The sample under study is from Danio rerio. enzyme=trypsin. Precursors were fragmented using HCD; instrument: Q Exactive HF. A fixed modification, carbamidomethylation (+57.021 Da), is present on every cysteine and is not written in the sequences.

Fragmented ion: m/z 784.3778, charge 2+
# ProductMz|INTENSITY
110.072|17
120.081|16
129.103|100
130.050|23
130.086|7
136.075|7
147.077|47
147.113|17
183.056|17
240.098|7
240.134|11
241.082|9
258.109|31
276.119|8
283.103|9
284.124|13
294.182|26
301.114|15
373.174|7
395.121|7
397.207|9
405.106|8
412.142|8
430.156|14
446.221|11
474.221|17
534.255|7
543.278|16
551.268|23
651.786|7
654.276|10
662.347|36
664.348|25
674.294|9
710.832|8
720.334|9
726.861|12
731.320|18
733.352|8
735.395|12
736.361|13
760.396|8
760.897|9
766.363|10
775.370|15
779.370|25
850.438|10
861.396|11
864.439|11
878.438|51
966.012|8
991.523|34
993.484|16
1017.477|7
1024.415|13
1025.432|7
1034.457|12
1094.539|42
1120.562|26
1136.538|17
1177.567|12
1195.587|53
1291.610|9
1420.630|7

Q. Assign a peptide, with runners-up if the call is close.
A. DEKTTEEAIQEFK (prob. 0.99)

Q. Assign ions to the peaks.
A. 120.08 -> immonium F, 129.10 -> y1-H2O, 130.09 -> y1-NH3, 147.11 -> y1, 294.18 -> y2, 373.17 -> b3, 474.22 -> b4, 534.26 -> y4-NH3, 662.35 -> y11++, 726.86 -> y12++, 735.40 -> y6, 775.37 -> prec-H2O++, 864.44 -> y7, 993.48 -> y8, 1017.48 -> b9, 1094.54 -> y9, 1177.57 -> y10-H2O, 1195.59 -> y10

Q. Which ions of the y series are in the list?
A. y1, y2, y6, y7, y8, y9, y10, y11 and y12.

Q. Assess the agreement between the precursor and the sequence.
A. Error -0.2 ppm vs. calculated m/z 784.3779.

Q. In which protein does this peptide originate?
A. Apolipoprotein M (apom, A0A8M1NXE0), residues 152 to 164.

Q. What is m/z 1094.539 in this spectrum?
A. The peak at m/z 1094.539 is assigned to y9, which represents the last 9 residues (TEEAIQEFK), charge 1+.